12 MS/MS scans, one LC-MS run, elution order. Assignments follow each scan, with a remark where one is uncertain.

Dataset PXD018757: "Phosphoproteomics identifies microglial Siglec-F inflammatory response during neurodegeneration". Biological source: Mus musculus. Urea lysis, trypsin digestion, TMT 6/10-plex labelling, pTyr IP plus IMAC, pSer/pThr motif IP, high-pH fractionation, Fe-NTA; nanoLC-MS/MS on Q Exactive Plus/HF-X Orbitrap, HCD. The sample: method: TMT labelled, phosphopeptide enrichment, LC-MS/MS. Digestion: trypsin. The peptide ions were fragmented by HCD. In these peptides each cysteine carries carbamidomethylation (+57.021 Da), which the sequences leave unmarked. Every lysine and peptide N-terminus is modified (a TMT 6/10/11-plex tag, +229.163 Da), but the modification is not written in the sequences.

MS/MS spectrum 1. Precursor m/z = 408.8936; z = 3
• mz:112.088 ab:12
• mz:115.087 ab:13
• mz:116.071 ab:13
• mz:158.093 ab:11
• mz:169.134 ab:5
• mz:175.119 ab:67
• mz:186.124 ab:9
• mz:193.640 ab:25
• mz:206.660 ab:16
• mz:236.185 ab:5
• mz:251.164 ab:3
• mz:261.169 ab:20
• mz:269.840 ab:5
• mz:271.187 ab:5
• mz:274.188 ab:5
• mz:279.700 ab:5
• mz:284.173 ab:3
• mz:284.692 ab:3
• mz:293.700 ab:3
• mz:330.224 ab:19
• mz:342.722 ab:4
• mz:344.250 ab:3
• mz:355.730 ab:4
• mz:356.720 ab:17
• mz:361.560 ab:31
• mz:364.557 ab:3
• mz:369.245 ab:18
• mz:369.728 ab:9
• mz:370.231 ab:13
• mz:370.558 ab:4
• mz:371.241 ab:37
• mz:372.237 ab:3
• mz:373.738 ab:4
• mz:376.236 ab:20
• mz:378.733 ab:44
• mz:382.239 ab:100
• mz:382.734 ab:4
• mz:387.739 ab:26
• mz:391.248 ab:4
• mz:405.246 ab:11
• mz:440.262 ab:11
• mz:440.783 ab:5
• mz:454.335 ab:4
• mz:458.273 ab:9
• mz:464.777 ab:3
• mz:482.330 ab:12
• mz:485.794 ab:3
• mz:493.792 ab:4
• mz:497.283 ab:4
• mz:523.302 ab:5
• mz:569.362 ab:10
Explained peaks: 175.119 -> y1, 274.188 -> y2, 371.241 -> y3, 186.124 -> y3 2+, 193.640 -> b1 2+, 293.700 -> b3 2+, 158.093 -> y1-NH3, 440.262 -> y4-H3PO4, 482.330 -> b2-NH3, 569.362 -> b3-NH3, 284.692 -> b3-H2O 2+, 378.733 -> b5-H3PO4 2+, 376.236 -> p-H3PO4 3+, 112.088 -> immonium R-NH3
Sequence: RLSTS[+79.9663]PVR 65%; or RLST[+79.9663]SPVR 20%; or RLS[+79.9663]TSPVR 10%
The doubt is over which residue is modified.
From protein: Band 4.1-like protein 3 (Epb41l3, Q9WV92)

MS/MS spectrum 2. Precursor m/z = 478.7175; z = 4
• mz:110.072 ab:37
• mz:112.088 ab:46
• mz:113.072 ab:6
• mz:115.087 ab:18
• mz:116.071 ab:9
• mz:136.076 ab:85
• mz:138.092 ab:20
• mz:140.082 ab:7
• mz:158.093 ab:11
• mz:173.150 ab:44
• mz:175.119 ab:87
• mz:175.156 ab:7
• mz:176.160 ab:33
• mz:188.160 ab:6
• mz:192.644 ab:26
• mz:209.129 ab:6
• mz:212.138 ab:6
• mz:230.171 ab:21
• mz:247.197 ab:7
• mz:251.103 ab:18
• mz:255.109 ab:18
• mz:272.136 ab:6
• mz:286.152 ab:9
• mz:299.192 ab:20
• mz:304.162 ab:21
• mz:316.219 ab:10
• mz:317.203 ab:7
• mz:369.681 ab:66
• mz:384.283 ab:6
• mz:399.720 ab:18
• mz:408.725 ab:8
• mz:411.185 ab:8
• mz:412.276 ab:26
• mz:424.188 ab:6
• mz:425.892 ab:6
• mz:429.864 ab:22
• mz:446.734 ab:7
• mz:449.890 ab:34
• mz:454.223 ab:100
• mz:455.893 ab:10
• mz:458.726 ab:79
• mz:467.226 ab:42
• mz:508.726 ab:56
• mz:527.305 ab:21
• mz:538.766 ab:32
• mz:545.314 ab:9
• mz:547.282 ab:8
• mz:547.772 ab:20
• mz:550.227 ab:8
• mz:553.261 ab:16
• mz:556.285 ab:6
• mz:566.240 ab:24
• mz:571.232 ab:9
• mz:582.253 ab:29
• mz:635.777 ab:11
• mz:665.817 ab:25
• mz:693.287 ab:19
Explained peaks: 175.119 -> y1, 304.162 -> y2, 467.226 -> y3, 582.253 -> y4, 369.681 -> y5 2+, 508.726 -> y7 2+, 566.240 -> y8 2+, 429.864 -> y9 3+, 158.093 -> y1-NH3, 286.152 -> y2-H2O, 635.777 -> y9-NH3 2+, 693.287 -> y10-NH3 2+, 412.276 -> b2-H3PO4, 527.305 -> b3-H3PO4, 399.720 -> b5-H3PO4 2+, 538.766 -> b7-H3PO4 2+, 454.223 -> p-H3PO4 4+, 272.136 -> internal-DR, 550.227 -> internal-DRDY, 112.088 -> immonium R-NH3, 136.076 -> immonium Y, 230.171 -> intact tag
Sequence: S[+79.9663]IDRDYDRDYER 99%
Precursor error: +2.4 ppm
Bonds covered: 8 of 11
From protein: Tight junction protein 2 (Tjp2, Q9Z0U1)

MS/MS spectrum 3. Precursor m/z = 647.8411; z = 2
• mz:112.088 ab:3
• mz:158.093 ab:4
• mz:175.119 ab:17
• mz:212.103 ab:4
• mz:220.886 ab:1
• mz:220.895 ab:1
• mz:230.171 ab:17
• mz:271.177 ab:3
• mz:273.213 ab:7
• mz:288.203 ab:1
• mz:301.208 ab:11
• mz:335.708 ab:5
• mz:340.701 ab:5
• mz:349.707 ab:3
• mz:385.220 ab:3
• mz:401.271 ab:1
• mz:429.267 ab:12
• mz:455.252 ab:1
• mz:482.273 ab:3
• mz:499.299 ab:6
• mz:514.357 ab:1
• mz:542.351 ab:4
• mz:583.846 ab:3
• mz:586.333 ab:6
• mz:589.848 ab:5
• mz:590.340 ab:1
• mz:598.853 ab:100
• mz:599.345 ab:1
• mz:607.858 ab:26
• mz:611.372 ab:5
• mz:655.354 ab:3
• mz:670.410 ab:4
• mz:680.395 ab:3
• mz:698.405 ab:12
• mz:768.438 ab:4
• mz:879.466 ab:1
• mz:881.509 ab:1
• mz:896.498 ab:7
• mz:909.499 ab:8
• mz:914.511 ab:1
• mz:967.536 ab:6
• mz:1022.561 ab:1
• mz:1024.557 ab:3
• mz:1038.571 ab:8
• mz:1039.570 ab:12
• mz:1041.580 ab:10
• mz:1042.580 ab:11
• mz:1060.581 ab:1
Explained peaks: 175.119 -> y1, 288.203 -> y2, 499.299 -> y4, 586.333 -> y5, 301.208 -> b1, 429.267 -> b2, 542.351 -> b3, 158.093 -> y1-NH3, 271.177 -> y2-NH3, 385.220 -> y3-NH3, 482.273 -> y4-NH3, 655.354 -> y6-H3PO4, 768.438 -> y7-H3PO4, 896.498 -> y8-H3PO4, 611.372 -> b4-H3PO4, 698.405 -> b5-H3PO4, 909.499 -> b7-H3PO4, 273.213 -> a1, 401.271 -> a2, 514.357 -> a3, 598.853 -> p-H3PO4 2+, 212.103 -> internal-PN, 112.088 -> immonium R-NH3, 230.171 -> intact tag
Sequence: AQIS[+79.9663]SPNLR 95%; or AQISS[+79.9663]PNLR 5%
The doubt is over which residue is modified.
Precursor error: +2.4 ppm
Bonds covered: 7 of 8
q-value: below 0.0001
From protein: SH3 and PX domain-containing protein 2A (Sh3pxd2a, O89032)

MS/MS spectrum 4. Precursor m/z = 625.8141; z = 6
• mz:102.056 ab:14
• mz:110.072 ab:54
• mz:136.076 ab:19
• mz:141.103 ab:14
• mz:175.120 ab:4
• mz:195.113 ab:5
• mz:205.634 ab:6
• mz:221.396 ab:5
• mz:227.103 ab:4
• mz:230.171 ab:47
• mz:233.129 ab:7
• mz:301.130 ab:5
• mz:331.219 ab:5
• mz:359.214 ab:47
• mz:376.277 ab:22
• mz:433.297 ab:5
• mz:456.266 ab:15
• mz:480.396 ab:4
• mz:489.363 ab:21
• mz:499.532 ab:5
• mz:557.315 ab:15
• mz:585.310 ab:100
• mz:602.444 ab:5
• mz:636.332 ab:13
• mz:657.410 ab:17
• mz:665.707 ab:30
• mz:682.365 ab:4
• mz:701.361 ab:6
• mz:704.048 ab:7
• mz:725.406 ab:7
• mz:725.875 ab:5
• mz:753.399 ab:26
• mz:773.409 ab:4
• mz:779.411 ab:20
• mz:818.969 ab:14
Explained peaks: 376.277 -> y1, 489.363 -> y2, 602.444 -> y3, 657.410 -> y7 2+, 818.969 -> y10 2+, 665.707 -> y13 3+, 704.048 -> y14 3+, 779.411 -> y16 3+, 359.214 -> b1, 456.266 -> b2, 585.310 -> b3, 682.365 -> b4, 753.399 -> b5, 331.219 -> a1, 557.315 -> a3, 725.406 -> a5, 195.113 -> internal-PP, 227.103 -> internal-PE, 301.130 -> internal-YH, 102.056 -> immonium E, 110.072 -> immonium H, 136.076 -> immonium Y, 230.171 -> intact tag
Sequence: EPEPAPPYHS[+79.9663]PEDSRDHADKHGCIIK 75%; or EPEPAPPYHSPEDS[+79.9663]RDHADKHGCIIK 20%
The doubt is over which residue is modified.
From protein: Potassium voltage-gated channel subfamily KQT member 2 (Kcnq2, Q9Z351)

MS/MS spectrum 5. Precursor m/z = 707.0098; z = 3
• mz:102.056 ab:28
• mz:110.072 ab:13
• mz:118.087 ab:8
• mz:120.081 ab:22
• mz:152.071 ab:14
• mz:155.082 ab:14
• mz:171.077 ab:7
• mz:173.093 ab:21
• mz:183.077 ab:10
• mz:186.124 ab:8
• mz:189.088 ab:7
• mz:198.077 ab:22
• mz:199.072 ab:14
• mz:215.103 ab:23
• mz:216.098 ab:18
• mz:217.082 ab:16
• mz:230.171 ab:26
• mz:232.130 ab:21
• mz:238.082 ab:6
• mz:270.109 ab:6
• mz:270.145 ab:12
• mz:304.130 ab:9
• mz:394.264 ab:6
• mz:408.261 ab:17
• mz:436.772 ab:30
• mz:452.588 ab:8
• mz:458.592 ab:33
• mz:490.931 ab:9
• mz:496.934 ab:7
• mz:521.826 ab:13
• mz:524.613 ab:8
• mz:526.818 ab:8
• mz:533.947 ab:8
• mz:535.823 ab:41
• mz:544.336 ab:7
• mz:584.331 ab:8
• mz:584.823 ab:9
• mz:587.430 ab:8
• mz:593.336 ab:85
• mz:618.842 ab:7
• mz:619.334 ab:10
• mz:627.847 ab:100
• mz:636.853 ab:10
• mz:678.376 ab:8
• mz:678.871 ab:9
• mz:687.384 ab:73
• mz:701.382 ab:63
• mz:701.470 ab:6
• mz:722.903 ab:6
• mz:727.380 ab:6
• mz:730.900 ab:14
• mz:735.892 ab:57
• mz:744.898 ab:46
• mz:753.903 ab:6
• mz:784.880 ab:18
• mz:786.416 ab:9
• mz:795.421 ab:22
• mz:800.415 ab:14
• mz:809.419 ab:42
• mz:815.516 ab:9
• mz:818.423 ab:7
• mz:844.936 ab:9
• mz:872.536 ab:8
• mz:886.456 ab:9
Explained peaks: 118.087 -> y1, 232.130 -> y2, 587.430 -> b1, 701.470 -> b2, 815.516 -> b3, 408.261 -> b3 2+, 872.536 -> b4, 436.772 -> b4 2+, 535.823 -> b6 2+, 593.336 -> b7 2+, 215.103 -> y2-NH3, 526.818 -> b6-H2O 2+, 584.331 -> b7-H2O 2+, 584.823 -> b7-NH3 2+, 627.847 -> b8-H3PO4 2+, 701.382 -> b9-H3PO4 2+, 744.898 -> b10-H3PO4 2+, 784.880 -> b10-H2O 2+, 809.419 -> b11-H3PO4 2+, 844.936 -> b12-H3PO4 2+, 155.082 -> internal-GP, 173.093 -> internal-AT, 189.088 -> internal-TD-CO, 199.072 -> internal-TD-H2O, 216.098 -> internal-TN, 217.082 -> internal-TD, 102.056 -> immonium E, 120.081 -> immonium F, 230.171 -> intact tag
Sequence: KNNGPTDS[+79.9663]FSEATNV 75%; or KNNGPT[+79.9663]DSFSEATNV 15%; or KNNGPTDSFS[+79.9663]EATNV 5%
The doubt is over which residue is modified.
From protein: Neuropeptide Y receptor type 2 (Npy2r, P97295)

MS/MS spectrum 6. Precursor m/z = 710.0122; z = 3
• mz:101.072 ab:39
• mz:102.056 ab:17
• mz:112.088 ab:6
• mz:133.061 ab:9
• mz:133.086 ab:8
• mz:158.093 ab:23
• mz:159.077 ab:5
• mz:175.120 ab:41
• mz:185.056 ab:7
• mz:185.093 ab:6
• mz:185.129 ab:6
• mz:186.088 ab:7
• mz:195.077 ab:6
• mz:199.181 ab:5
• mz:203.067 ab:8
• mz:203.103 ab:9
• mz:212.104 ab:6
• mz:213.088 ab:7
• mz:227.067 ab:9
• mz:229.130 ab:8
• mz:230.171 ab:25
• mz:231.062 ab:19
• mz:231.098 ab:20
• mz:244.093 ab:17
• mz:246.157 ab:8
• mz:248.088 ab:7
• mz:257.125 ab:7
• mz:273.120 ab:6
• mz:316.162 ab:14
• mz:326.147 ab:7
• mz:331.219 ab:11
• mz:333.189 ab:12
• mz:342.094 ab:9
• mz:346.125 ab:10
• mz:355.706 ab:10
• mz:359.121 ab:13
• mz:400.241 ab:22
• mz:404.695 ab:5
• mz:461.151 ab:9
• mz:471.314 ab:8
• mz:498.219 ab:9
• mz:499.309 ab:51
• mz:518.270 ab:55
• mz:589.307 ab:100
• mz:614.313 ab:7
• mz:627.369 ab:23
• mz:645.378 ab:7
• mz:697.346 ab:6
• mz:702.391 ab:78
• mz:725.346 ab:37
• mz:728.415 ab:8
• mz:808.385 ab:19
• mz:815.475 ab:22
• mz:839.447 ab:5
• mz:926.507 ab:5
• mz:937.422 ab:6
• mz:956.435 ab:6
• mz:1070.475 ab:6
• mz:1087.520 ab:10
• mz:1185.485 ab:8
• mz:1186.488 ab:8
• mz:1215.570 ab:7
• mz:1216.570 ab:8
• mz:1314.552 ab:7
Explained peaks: 175.120 -> y1, 246.157 -> y2, 333.189 -> y3, 518.270 -> y5, 589.307 -> y6, 702.391 -> y7, 815.475 -> y8, 331.219 -> b1, 498.219 -> b2, 725.346 -> b4, 1185.485 -> b8, 158.093 -> y1-NH3, 229.130 -> y2-NH3, 316.162 -> y3-NH3, 926.507 -> y9-NH3, 400.241 -> b2-H3PO4, 499.309 -> b3-H3PO4, 627.369 -> b4-H3PO4, 728.415 -> b5-H3PO4, 808.385 -> b5-H2O, 937.422 -> b6-H2O, 1087.520 -> b8-H3PO4, 1215.570 -> b9-H3PO4, 697.346 -> a4, 159.077 -> internal-SA, 185.129 -> internal-IA, 186.088 -> internal-GQ, 203.067 -> internal-DD-CO, 203.103 -> internal-TE-CO, 213.088 -> internal-TE-H2O, 231.062 -> internal-DD, 231.098 -> internal-TE, 244.093 -> internal-DQ, 257.125 -> internal-AGQ, 273.120 -> internal-GQS, 346.125 -> internal-TED, 359.121 -> internal-DDQ, 461.151 -> internal-TEDD, 101.072 -> immonium Q, 102.056 -> immonium E, 112.088 -> immonium R-NH3, 230.171 -> intact tag, 1186.488 -> b8 isotope, 1216.570 -> b9-H3PO4 isotope
Sequence: TS[+79.9663]VQTEDDQLIAGQSAR 98%
Precursor error: +4.7 ppm
Bonds covered: 11 of 16
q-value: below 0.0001

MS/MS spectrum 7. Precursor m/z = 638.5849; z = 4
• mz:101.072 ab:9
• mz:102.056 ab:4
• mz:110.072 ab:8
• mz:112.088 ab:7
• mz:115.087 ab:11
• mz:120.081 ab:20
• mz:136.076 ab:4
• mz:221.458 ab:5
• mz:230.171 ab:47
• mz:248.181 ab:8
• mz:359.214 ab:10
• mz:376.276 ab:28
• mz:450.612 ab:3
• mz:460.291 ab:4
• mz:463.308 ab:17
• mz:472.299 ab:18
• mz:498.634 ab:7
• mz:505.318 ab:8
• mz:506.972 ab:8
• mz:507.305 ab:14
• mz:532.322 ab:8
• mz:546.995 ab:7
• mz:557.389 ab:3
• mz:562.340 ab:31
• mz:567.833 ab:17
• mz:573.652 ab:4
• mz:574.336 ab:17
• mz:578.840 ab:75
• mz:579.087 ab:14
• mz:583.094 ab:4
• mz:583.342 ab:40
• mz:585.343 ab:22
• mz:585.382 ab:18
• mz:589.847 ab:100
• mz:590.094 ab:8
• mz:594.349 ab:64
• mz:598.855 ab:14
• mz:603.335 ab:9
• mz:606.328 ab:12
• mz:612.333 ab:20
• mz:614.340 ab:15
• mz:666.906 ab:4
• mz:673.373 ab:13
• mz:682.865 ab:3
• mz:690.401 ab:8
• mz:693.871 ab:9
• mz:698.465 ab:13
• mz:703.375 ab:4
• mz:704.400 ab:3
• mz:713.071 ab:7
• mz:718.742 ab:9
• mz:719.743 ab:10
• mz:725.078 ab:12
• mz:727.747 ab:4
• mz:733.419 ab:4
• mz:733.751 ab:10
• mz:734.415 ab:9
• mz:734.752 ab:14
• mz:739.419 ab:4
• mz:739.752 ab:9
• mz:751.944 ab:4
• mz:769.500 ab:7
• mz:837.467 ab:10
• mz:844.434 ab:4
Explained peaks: 376.276 -> y1, 505.318 -> y2, 562.340 -> y3, 690.401 -> y4, 837.467 -> y5, 359.214 -> b1, 472.299 -> b2, 585.382 -> b3, 698.465 -> b4, 769.500 -> b5, 463.308 -> b6 2+, 673.373 -> y4-NH3, 557.389 -> a3, 101.072 -> immonium Q, 102.056 -> immonium E, 112.088 -> immonium R-NH3, 120.081 -> immonium F, 230.171 -> intact tag
Sequence: ELLLARPTS[+79.9663]RTS[+79.9663]FQGEK 25%; or ELLLARPT[+79.9663]S[+79.9663]RTSFQGEK 20%; or ELLLARPTS[+79.9663]RT[+79.9663]SFQGEK 15%; or ELLLARPTSRT[+79.9663]S[+79.9663]FQGEK 15%
The doubt is over which residue is modified.

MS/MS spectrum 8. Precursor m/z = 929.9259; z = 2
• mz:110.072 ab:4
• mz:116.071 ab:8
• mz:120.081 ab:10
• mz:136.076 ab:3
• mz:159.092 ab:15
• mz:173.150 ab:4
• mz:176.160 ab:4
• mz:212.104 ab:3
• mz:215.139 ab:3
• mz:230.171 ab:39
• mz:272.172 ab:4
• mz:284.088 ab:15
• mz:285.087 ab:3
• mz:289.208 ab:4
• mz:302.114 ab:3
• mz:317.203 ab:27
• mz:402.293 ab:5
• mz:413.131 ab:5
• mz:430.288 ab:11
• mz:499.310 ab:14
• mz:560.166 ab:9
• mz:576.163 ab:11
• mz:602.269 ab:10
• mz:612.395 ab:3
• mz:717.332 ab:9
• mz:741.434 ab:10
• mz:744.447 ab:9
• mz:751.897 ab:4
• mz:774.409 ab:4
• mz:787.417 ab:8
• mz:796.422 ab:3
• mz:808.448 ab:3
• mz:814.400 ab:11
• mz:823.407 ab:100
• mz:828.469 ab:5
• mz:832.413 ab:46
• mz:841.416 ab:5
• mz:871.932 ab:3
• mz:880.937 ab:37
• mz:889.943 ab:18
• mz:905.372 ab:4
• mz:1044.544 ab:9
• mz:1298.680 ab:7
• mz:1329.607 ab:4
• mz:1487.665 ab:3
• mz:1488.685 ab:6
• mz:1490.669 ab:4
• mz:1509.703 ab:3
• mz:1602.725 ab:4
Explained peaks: 116.071 -> y1, 717.332 -> y6, 317.203 -> b1, 430.288 -> b2, 499.310 -> b3-H3PO4, 612.395 -> b4-H3PO4, 741.434 -> b5-H3PO4, 828.469 -> b6-H3PO4, 1044.544 -> b8-H3PO4, 823.407 -> b13-H3PO4 2+, 289.208 -> a1, 402.293 -> a2, 880.937 -> p-H3PO4 2+, 302.114 -> internal-WD, 159.092 -> immonium W, 230.171 -> intact tag
Sequence: SLS[+79.9663]LESTDRGSWDP 95%
Precursor error: +1.3 ppm
Bonds covered: 4 of 13
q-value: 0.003
From protein: Serine/threonine-protein kinase MRCK alpha (Cdc42bpa, Q3UU96)

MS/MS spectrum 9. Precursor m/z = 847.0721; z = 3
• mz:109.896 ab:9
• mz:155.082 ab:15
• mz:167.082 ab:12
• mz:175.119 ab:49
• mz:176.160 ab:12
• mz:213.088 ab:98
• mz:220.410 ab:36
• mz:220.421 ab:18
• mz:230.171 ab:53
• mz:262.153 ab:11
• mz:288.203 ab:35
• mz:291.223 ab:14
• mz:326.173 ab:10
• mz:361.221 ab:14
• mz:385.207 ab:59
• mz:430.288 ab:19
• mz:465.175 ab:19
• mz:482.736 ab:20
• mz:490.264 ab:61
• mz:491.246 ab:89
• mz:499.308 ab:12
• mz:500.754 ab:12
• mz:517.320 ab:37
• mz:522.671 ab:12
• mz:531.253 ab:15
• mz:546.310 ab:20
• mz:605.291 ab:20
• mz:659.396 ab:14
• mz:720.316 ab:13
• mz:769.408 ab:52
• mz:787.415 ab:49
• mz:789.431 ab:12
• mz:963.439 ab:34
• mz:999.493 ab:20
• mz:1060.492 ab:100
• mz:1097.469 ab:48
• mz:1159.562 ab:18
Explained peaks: 175.119 -> y1, 262.153 -> y2, 361.221 -> y3, 490.264 -> y4, 605.291 -> y5, 720.316 -> y6, 963.439 -> y9, 1060.492 -> y10, 1159.562 -> y11, 430.288 -> b2, 517.320 -> b3, 1097.469 -> b8, 499.308 -> b3-H2O, 787.415 -> b6-H3PO4, 999.493 -> b8-H3PO4, 155.082 -> internal-PG, 213.088 -> internal-PD, 326.173 -> internal-PDL, 230.171 -> intact tag
Sequence: SISSS[+79.9663]NPDLAVVPGSVDDEVSR 50%; or SISS[+79.9663]SNPDLAVVPGSVDDEVSR 35%
The doubt is over which residue is modified.

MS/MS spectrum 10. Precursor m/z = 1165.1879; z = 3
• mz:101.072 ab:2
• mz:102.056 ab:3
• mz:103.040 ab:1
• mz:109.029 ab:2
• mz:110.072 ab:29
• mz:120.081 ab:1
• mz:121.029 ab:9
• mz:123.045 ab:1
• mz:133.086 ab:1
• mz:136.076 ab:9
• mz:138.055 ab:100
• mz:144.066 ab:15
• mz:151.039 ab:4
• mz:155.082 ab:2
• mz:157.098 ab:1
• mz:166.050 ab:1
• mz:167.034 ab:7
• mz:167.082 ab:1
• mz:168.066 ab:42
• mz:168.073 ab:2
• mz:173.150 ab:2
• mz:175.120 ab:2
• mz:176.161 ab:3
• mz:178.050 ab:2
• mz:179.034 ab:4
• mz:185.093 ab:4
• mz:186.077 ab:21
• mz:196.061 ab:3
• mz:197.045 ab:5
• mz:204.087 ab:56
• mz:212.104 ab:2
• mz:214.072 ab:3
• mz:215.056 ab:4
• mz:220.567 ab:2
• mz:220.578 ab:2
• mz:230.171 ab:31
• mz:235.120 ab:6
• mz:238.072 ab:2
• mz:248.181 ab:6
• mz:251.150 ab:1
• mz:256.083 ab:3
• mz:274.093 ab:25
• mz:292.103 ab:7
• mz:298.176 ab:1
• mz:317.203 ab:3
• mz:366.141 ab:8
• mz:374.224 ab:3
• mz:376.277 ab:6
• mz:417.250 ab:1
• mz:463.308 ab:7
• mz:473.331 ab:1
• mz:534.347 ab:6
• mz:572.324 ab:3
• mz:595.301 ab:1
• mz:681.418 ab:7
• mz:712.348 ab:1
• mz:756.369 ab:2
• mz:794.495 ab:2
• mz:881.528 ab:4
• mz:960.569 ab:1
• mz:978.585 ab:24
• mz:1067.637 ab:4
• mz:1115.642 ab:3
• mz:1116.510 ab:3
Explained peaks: 376.277 -> y1, 463.308 -> y2, 534.347 -> y3, 681.418 -> y4, 794.495 -> y5, 881.528 -> y6, 978.585 -> y7, 1115.642 -> y8, 317.203 -> b1, 374.224 -> b2, 572.324 -> b4, 960.569 -> y7-H2O, 756.369 -> b6-H3PO4, 298.176 -> internal-PSL, 102.056 -> immonium E, 110.072 -> immonium H, 120.081 -> immonium F, 136.076 -> immonium Y, 230.171 -> intact tag
Sequence: SGPTS[+79.9663]DNEEEDDEEDGSYLHPSLFASK 60%; or SGPTSDNEEEDDEEDGSY[+79.9663]LHPSLFASK 15%; or SGPTSDNEEEDDEEDGS[+79.9663]YLHPSLFASK 10%
The doubt is over which residue is modified.
From protein: Splicing factor, suppressor of white-apricot homolog (Sfswap, Q3USH5)

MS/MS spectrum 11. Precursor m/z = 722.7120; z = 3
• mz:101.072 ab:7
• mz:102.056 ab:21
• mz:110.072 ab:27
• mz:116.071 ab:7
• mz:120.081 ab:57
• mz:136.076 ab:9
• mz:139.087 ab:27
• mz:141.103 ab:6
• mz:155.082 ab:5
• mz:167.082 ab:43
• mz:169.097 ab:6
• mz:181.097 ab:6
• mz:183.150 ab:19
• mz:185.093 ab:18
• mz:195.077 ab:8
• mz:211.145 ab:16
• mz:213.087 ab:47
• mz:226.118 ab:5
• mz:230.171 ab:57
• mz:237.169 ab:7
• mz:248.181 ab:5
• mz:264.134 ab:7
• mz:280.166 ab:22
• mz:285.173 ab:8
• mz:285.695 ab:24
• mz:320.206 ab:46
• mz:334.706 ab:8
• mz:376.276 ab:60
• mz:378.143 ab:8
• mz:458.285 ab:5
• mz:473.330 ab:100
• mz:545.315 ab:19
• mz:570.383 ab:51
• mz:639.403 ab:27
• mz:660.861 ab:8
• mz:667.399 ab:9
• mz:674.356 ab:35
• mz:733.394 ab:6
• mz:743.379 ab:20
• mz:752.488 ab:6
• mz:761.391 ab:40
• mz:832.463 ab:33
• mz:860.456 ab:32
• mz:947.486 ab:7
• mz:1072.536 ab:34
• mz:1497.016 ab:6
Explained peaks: 376.276 -> y1, 473.330 -> y2, 237.169 -> y2 2+, 570.383 -> b3, 285.695 -> b3 2+, 545.315 -> b8 2+, 667.399 -> y4-H2O, 101.072 -> immonium Q, 230.171 -> intact tag
Sequence: ARLLGT[+79.9663]APQPS[+79.9663]DPPK 90%
Precursor error: +4.1 ppm
Bonds covered: 4 of 14
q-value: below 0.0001
From protein: Death domain-associated protein 6 (Daxx, Q3UKR0)

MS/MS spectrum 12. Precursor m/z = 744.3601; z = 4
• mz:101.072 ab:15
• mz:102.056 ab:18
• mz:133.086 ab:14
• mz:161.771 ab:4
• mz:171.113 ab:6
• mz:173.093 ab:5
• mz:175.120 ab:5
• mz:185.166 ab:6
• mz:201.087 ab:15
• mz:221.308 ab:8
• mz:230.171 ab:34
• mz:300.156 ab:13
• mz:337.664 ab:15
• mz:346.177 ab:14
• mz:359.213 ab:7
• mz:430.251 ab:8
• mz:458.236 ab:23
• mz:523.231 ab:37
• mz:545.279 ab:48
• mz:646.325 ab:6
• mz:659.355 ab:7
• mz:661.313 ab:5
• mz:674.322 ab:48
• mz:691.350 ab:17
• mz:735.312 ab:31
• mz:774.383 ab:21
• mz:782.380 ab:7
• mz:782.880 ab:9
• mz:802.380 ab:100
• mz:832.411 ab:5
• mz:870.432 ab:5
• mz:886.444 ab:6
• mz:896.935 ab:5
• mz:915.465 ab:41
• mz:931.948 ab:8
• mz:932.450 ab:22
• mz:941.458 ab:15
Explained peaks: 175.120 -> y1, 523.231 -> y4, 735.312 -> y6, 359.213 -> b1, 430.251 -> b2, 545.279 -> b3, 674.322 -> b4, 802.380 -> b5, 915.465 -> b6, 661.313 -> y9-H3PO4 2+, 782.380 -> y11-H3PO4 2+, 931.948 -> y14-H3PO4 2+, 646.325 -> a4, 774.383 -> a5, 171.113 -> internal-VA, 173.093 -> internal-AE-CO, 201.087 -> internal-AE, 300.156 -> internal-VAE, 101.072 -> immonium Q, 102.056 -> immonium E, 230.171 -> intact tag, 782.880 -> y11-H3PO4 2+ isotope
Sequence: EADEQLVAEVIEKCS[+79.9663]PDTCSR 99%
Precursor error: +8.3 ppm
Bonds covered: 9 of 20
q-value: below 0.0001
From protein: Transforming acidic coiled-coil-containing protein 1 (Tacc1, Q6Y685)